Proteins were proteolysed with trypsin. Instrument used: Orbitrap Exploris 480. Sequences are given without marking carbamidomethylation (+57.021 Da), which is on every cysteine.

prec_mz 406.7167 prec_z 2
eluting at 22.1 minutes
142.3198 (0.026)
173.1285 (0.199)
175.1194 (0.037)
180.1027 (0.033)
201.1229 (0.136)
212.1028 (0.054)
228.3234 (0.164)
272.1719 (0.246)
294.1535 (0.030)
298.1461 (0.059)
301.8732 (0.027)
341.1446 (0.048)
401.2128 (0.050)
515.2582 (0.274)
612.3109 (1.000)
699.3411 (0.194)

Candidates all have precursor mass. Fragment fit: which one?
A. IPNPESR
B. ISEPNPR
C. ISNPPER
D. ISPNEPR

Candidate D: ISPNEPR. How many b and y ions does each candidate match? 2 for A, 5 for B, 5 for C and 7 for D.

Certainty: almost certain
Peak identities: a(2) = 173.1285; y(1) = 175.1194; b(2) = 201.1229; int. PN = 212.1028; y(2) = 272.1719; y(5)-NH3^2+ = 298.1461; int. PNE = 341.1446; y(3) = 401.2128; y(4) = 515.2582; y(5) = 612.3109; y(6) = 699.3411